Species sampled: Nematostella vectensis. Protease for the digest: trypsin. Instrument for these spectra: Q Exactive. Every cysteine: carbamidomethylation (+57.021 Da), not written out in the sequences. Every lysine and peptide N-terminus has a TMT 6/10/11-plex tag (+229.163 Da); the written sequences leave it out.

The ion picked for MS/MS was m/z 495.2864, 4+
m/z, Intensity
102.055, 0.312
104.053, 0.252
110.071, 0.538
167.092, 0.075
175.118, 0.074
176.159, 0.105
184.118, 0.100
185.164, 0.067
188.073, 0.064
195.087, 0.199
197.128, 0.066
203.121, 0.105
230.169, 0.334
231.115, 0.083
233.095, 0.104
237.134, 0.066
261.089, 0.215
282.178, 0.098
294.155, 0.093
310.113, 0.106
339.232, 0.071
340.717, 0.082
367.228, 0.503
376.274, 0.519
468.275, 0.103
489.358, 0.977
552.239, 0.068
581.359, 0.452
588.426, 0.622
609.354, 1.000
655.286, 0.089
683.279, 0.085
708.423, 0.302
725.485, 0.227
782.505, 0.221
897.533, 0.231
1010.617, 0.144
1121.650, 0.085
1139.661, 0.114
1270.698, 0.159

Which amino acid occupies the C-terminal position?
Lysine (K)

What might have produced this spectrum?
HELVMELDGHVLK (secure)

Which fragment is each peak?
376.274 [y1], 489.358 [y2], 588.426 [y3], 725.485 [y4], 782.505 [y5], 897.533 [y6], 1010.617 [y7], 1139.661 [y8], 1270.698 [y9], 367.228 [b1], 184.118 [b1^2], 609.354 [b3], 708.423 [b4], 1121.650 [y8-H2O], 339.232 [a1], 468.275 [a2], 581.359 [a3], 167.092 [int. GH-CO], 195.087 [int. GH], 203.121 [int. VM-CO], 231.115 [int. VM], 233.095 [int. ME-CO], 237.134 [int. HV], 261.089 [int. ME], 294.155 [int. GHV], 310.113 [int. DGH], 102.055 [immonium E], 104.053 [immonium M], 110.071 [immonium H], 230.169 [intact tag]

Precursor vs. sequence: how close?
By calculation the m/z is 495.2854, which means an error of +2.1 ppm.

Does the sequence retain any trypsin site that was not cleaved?
No missed cleavages.

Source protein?
PUM-HD domain-containing protein (NEMVEDRAFT_v1g99756, A7S0B8), residues 124 to 136.

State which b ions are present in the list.
b1, b3 and b4.